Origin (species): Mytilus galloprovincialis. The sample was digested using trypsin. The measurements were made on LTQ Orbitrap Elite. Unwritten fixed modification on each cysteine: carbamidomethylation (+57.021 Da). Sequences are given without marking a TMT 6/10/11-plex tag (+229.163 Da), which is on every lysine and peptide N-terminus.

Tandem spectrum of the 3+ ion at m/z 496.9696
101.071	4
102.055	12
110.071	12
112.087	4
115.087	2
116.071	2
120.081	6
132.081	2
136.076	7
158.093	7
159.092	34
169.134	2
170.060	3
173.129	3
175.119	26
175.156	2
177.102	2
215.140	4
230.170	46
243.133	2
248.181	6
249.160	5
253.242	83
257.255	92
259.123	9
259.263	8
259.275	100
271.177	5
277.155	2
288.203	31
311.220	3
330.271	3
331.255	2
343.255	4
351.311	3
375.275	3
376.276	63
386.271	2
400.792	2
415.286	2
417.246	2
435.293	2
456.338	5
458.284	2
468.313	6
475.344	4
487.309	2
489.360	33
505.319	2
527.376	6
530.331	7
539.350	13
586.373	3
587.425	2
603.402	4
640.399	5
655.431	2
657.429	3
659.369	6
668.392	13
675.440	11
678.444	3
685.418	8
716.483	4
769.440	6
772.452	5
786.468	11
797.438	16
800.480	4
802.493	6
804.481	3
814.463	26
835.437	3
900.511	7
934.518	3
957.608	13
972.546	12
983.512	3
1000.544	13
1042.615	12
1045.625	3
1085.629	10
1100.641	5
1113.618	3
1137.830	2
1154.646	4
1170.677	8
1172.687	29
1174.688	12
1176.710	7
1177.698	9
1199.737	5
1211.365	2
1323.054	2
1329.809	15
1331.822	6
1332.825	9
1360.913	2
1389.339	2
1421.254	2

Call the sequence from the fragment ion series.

The neutral mass is 1487.887 Da for the 3+ precursor at m/z 496.9696.

y series, read from the C-terminus, beginning at water plus a proton (19.018):
y1 376.276: +357.258 = K(+229.16)
y2 489.360: +113.084 = L/I
y3 675.440: +186.080 = W
y4 804.481: +129.041 = E
End of the y ladder to MH+: 684.41 = a stretch that the mass alone does not identify

From a start of one proton (1.007), the b ions read from the N-terminal end:
b1 386.271: +385.264 = R with the terminal +229.16
b(n) 685.418: +299.147 = perhaps L/I + W (order unknown)
b(n) 814.463: +129.045 = E
b(n) 1000.544: +186.081 = W
b(n) 1113.618: +113.074 = L/I
Gap between the last b ion and the whole peptide (MH+, less water): 357.27 = K(+229.16)

These steps get as far as R<299.147>EWLK, leaving the gaps open. L is written for L/I.

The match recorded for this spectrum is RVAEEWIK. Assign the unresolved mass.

VAE accounts for the 299.147 gap (calc. 299.148).
Peptide mass: 1487.887 Da (calculated).

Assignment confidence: 95%
Interpreted peaks:
y1 376.276
tag ion 230.170
W immonium 159.092
y2 489.360
b5 814.463
b5-NH3 797.438
b6 1000.544
b4-NH3 668.392
b3-NH3 539.350
E immonium 102.055
a6 972.546
y3 675.440
y4-H2O 786.468
y7-H2O 1085.629
b4 685.418
b2-NH3 468.313
R-NH3 immonium 112.087
y3-H2O 657.429
b7 1113.618
y4 804.481
b6-NH3 983.512
b1 386.271